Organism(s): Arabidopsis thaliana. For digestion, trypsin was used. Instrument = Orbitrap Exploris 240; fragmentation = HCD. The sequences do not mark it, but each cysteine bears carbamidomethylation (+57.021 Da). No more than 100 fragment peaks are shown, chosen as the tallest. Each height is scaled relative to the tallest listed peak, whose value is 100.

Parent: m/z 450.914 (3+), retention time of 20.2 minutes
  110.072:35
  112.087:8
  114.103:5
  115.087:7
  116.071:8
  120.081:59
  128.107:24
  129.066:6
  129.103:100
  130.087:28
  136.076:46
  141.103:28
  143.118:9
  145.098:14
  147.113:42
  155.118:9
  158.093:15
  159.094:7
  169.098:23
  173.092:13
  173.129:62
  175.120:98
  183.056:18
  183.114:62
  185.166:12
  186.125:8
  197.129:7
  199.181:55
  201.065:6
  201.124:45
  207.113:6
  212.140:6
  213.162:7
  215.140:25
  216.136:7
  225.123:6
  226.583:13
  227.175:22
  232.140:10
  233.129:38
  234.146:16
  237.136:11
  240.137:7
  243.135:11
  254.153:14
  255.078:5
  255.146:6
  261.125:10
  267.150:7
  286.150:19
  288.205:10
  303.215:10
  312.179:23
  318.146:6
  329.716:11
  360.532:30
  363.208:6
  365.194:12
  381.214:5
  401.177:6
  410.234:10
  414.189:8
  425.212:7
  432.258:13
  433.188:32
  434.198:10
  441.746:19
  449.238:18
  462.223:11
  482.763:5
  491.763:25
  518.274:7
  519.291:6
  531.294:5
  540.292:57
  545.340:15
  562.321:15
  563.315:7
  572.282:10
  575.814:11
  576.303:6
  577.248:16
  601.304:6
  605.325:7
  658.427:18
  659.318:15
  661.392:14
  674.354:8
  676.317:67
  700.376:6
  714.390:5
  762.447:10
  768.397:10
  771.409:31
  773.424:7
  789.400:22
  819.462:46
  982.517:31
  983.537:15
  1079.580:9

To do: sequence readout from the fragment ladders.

The neutral mass of the precursor (m/z 450.914, 3+) is 1349.720 Da.

y ions read from the C-terminal end; the starting point is water plus a proton (19.018):
y1 175.120: +156.102 = R
y2 312.179: +137.059 = H
y3 449.238: +137.059 = H
y4 562.321: +113.083 = L/I
y5 661.392: +99.071 = V
y6 762.447: +101.055 = T
y7 819.462: +57.015 = G
y8 982.517: +163.055 = Y
y9 1079.580: +97.063 = P
From: last y ion; to: whole peptide (MH+); difference: 271.15 = possibly D + R

That gives (271.15 Da)PYGTVLHHR; these steps do not settle the rest. L is written for L/I.

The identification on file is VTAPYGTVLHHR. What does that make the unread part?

The gap of 271.15 is VTA, calculated 271.153.
Whole peptide: calculated 1349.720 Da, measured 1349.720.

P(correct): 99%
Fragment matches:
mz,ion
175.120,y1
312.179,y2
449.238,y3
225.123,y3^2
562.321,y4
661.392,y5
762.447,y6
819.462,y7
410.234,y7^2
982.517,y8
491.763,y8^2
1079.580,y9
540.292,y9^2
360.532,y9^3
575.814,y10^2
201.124,b2
158.093,y1-NH3
482.763,y8-H2O^2
183.114,b2-H2O
254.153,b3-H2O
771.409,b8-H2O
173.129,a2
318.146,internal PYG
110.072,imm. H
112.087,imm. R-NH3
136.076,imm. Y